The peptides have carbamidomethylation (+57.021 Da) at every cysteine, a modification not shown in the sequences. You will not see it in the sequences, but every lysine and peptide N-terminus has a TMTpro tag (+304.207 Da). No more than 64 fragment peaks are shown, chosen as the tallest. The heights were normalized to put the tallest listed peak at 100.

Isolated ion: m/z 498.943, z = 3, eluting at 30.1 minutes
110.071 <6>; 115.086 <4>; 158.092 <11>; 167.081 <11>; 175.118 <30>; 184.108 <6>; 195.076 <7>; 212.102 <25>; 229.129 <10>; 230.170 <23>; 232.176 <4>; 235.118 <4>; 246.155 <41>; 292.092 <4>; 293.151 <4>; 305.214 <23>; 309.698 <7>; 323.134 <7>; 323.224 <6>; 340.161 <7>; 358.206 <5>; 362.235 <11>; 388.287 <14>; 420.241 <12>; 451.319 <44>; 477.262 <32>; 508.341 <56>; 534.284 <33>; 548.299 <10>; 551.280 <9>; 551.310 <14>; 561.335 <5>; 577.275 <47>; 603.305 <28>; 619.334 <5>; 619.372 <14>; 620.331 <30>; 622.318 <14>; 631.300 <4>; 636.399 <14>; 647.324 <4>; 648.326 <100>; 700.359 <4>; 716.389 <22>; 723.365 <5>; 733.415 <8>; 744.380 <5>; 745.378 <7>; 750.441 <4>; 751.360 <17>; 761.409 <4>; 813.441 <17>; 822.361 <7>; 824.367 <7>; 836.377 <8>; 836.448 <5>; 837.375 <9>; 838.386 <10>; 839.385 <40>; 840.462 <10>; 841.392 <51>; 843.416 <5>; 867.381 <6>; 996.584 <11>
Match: GDGNPNQGK (confidence 99%)
Modified residues: only the fixed ones | Formula: C50[13C]14H105N15[15N]4O21 | Explained intensity: 39% | Bond coverage: 8 of 8 | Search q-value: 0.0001 | Protein's organism: Mus musculus | Neutral mass: 1493.807 Da | Order not fixed by the main ion series: none
Peak assignments: 305.214 [intact tag]; 340.161 [int PNQ]; 362.235 [b1]; 451.319 [y1]; 477.262 [b2]; 508.341 [y2]; 534.284 [b3]; 619.372 [y3-NH3]; 620.331 [a4]; 631.300 [b4-NH3]; 636.399 [y3]; 648.326 [b4]; 733.415 [y4-NH3]; 745.378 [b5]; 750.441 [y4]

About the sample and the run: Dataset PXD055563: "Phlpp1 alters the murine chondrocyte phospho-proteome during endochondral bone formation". Source species: Mus musculus. Experimental condition: material: chondrocytes; extract: total protein (unenriched); fraction: 11. Digestion of the proteins employed trypsin. Data acquired on Orbitrap Fusion Lumos.